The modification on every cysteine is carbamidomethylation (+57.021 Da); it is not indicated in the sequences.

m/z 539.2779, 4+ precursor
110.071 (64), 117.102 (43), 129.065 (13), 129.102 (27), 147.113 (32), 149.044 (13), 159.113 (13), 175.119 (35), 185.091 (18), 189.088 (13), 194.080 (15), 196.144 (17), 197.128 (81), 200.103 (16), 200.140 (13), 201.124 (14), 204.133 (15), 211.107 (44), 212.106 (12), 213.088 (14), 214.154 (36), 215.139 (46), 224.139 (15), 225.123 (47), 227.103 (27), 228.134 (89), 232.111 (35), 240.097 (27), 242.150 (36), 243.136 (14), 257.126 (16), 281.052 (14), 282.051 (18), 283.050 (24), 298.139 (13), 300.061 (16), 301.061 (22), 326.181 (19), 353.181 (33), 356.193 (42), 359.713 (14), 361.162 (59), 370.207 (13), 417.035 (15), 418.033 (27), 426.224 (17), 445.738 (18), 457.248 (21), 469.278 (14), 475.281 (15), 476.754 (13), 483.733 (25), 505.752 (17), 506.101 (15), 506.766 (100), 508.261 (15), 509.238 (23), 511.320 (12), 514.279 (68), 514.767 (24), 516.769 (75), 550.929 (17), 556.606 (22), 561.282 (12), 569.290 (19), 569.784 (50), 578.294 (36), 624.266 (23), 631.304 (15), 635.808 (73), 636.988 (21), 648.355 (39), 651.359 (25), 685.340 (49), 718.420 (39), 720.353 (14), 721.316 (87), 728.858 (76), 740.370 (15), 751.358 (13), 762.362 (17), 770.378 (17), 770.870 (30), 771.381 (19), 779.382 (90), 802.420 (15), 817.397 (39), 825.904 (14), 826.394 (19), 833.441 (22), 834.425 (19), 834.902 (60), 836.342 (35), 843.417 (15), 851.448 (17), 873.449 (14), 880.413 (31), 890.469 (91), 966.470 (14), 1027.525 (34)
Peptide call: VQQLQTSVDQHGDSLRNTK
Assignment confidence: 0.99
Runners-up: -
Mods: none | Mass error: -0.0 ppm | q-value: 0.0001 | From protein: KRT4 protein (KRT4, A4IFP2) | Protein's organism: Bos taurus | Observed mass: 2153.082 Da | Order not shown by the fragments: V1-Q2, L15-T18
Peak identities:
890.469 → y8
779.382 → y14++
228.134 → b2
728.858 → y13++
635.808 → y11++
110.071 → imm(H)
834.902 → y15-NH3++
569.784 → y10-NH3++
685.340 → y12++
211.107 → b2-NH3
356.193 → b3
718.420 → y6
578.294 → y10++
1027.525 → y9
147.113 → y1
770.870 → y14-NH3++
129.102 → y1-H2O
833.441 → y7
569.290 → y10-H2O++
445.738 → y8++
762.362 → b14++
770.378 → y14-H2O++
505.752 → y9-NH3++
843.417 → y15++
720.353 → y13-NH3++
359.713 → y6++
873.449 → y8-NH3
469.278 → b4
200.140 → a2
370.207 → internal QQL

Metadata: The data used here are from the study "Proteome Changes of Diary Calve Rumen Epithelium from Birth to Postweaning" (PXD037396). Sample species: Bos taurus. Conditions of this sample: strain: Holstein; material: rumen epithelium. Proteolysis was carried out with trypsin. Acquisition details: instrument Q Exactive HF, fragmentation HCD.